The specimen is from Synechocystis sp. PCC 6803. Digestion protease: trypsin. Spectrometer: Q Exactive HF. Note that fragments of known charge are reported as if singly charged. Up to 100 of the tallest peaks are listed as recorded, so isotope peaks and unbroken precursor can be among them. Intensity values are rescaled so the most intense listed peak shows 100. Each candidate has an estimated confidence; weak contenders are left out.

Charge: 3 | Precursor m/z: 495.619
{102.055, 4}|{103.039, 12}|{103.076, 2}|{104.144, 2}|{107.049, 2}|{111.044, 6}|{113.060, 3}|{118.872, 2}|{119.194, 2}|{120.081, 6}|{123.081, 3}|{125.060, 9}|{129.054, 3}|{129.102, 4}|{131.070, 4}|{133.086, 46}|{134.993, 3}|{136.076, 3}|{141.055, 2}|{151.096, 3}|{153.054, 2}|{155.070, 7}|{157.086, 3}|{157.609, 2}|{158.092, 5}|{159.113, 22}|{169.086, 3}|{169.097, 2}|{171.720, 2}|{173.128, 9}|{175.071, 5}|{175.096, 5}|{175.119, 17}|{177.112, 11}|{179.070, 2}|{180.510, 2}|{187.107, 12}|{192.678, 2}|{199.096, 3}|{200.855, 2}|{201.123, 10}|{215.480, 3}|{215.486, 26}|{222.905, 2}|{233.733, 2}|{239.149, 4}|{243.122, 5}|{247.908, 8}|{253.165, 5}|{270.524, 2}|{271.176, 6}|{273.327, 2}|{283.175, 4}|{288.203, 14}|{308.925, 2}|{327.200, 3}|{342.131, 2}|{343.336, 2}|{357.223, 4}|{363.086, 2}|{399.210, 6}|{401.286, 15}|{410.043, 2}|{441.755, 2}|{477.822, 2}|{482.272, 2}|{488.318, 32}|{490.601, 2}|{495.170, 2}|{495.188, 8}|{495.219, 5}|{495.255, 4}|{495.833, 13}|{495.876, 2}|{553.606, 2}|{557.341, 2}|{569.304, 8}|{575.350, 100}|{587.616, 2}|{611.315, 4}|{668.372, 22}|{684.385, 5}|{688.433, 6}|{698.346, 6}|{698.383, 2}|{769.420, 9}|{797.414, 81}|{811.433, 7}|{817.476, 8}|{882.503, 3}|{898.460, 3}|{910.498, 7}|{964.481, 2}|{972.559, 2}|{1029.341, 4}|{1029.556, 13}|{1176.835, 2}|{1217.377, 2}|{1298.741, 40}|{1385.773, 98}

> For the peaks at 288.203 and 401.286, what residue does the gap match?
A residue mass of 113.084, that of leucine or isoleucine (L/I), matches the observed gap of 113.083.

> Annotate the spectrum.
175.119 [y1 +R] | 288.203 [y2 +I] | 401.286 [y3 +I] | 488.318 [y4 +S] | 575.350 [y5 +S] | 688.433 [y6 +I] | 817.476 [y7 +E] | 1029.556 [y9 +PD] | 1298.741 [y11 +IR] | 1385.773 [y12 +S] | 187.107 [b2 +VS] | 668.372 [b6] | 797.414 [b7 +E] | 399.210 [b7^2] | 910.498 [b8 +I] | 158.092 [y1-NH3] | 271.176 [y2-NH3] | 557.341 [y5-H2O] | 684.385 [y12-H2O^2] | 169.097 [b2-H2O] | 159.113 [a2] | 769.420 [a7] | 882.503 [a8] | 173.128 [int(SI-CO)] | 175.071 [int(SS)] | 201.123 [int(SI)] | 342.131 [int(PDE)] | 357.223 [int(SIR)] | 482.272 [int(IRPD)] | 102.055 [imm(E)]

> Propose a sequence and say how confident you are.
VSIRPDEISSIIR
Posterior probability: 99%